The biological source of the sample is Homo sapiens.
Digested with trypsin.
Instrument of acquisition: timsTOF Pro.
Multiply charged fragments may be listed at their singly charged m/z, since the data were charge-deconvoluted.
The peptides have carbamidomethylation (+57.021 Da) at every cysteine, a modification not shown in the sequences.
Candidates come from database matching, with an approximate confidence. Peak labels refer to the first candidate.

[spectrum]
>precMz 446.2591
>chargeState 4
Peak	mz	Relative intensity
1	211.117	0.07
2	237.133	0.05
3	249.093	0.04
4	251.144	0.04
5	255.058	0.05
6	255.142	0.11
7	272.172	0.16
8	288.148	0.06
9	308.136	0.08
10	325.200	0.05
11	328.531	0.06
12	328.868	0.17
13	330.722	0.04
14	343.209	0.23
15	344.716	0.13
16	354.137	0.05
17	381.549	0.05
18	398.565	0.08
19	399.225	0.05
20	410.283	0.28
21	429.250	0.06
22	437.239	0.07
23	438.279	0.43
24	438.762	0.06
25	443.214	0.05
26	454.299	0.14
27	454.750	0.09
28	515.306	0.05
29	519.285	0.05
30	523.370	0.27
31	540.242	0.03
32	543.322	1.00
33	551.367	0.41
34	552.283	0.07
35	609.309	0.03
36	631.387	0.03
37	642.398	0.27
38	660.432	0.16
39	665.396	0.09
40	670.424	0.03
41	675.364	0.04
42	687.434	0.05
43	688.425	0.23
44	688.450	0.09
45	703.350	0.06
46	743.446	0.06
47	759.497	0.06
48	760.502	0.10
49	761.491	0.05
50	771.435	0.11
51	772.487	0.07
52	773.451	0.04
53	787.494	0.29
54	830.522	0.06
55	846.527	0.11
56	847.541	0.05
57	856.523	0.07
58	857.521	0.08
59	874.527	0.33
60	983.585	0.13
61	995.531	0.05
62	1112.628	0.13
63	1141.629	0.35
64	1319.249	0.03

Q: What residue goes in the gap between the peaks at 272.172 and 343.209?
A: They sit 71.037 apart, and that matches alanine (A) (residue mass 71.037).

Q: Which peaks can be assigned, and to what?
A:
y2	272.172
y3	343.209
y5	543.322
y6	642.398
y7	771.435
y8^2+	454.750
y9	995.531
b3	325.200
b4	438.279
b5	551.367
b6	688.425
b6^2+	344.716
b7	787.494
b8	874.527
y2-NH3	255.142
b2-NH3	211.117
b8-H2O	856.523
b8-NH3^2+	429.250
a5	523.370
a6	660.432
a7	759.497
a8	846.527
int(HV)	237.133

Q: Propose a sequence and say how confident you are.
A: {"ARPILHVSHEVSIAPR": 0.99}

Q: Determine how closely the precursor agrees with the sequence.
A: The computed m/z is 446.2588; the error is therefore +0.7 ppm.

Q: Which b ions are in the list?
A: b3, b4, b5, b6, b7 and b8.

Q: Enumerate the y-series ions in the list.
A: y2, y3, y5, y6, y7, y8 and y9.

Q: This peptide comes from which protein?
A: Integrin alpha-7 (ITGA7, Q13683), residues 515 to 530.